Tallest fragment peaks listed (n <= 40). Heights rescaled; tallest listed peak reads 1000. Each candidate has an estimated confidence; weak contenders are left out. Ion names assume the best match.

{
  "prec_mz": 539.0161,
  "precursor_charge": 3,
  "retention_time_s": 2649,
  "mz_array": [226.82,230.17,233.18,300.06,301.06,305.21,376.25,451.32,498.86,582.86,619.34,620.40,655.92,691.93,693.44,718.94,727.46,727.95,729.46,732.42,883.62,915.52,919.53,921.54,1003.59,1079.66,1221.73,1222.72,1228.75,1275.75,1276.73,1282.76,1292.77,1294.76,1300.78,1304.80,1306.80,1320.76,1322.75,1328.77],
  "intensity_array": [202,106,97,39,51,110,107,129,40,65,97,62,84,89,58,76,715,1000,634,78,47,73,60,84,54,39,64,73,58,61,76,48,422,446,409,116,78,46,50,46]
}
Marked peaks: 305.21 [cleaved tag], 376.25 [b1], 451.32 [y1], 582.86 [b6^2+], 620.40 [y6^2+], 732.42 [b5], 883.62 [y2]
Suggested sequence: (tmtpro)-ALEGGK(tmtpro)K(tmtpro)
ID confidence: good, 85%
Molecular formula: C54[13C]21H130N12[15N]6O19
Calculated monoisotopic mass: 1614.0286 Da
Error: -1.3 ppm
Backbone bonds with an ion: 3 of 6
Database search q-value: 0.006
From protein: Large ribosomal subunit assembly factor BipA (typA, Q6MRF0)
Taxon: Bdellovibrio bacteriovorus
Measured neutral mass: 1614.026 Da

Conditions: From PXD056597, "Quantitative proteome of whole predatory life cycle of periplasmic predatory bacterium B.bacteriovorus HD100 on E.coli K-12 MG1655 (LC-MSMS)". Species of origin: Bdellovibrio bacteriovorus HD100. Recorded for this sample: strain: HD100 and K-12 MG1655; material: cell pellet; genotype: wild type; medium: Ca/HEPES buffer. The digesting enzyme was trypsin. Acquired on Orbitrap Fusion Lumos.